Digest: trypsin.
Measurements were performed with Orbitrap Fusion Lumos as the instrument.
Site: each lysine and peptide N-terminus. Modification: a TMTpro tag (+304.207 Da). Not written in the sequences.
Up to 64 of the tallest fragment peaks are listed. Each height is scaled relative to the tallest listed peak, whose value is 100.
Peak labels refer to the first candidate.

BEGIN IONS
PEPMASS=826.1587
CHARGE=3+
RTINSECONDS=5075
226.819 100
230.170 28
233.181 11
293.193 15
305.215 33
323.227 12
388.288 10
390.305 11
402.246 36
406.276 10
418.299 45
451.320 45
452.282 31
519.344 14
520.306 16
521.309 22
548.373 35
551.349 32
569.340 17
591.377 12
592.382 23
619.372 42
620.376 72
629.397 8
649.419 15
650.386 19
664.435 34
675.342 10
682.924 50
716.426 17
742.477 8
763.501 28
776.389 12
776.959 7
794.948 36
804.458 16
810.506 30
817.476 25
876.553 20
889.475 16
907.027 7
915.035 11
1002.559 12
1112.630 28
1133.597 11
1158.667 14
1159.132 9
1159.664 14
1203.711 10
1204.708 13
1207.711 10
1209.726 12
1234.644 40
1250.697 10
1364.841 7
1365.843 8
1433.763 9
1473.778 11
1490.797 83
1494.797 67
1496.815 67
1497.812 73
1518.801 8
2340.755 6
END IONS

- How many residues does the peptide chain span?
  14 residues in total.

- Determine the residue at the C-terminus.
  Lysine, i.e. K.

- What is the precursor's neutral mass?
  In daltons, 2475.454, from (m/z − 1.00728) × 3.

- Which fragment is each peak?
  451.320 [y(1) +K]; 548.373 [y(2) +P]; 649.419 [y(3) +T]; 1364.841 [y(7)]; 682.924 [y(7) 2+]; 907.027 [y(11) 2+]; 452.282 [b(1) +F]; 551.349 [b(2) +V]; 664.435 [b(3) +L]; 763.501 [b(4) +V]; 1112.630 [b(7) +SFD]; 305.215 [tag ion]; 1365.843 [y(7) 13C]

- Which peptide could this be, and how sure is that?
  FVLVSFDPAKDTPK
Est. probability: 99%
Next best: n/a
Probable second peptide in the scan: LTMLLTGTDNIR, charge 2, m/z 826.47; its peaks: 402.246 [y(3)]; 519.344 [b(2)]; 650.386 [b(3)]; 675.342 [y(6)]; 776.389 [y(7)]; 876.553 [b(5)]; 889.475 [y(8)]; 1002.559 [y(9)]; 1133.597 [y(10)]; 1234.644 [y(11)]; 1250.697 [b(9)]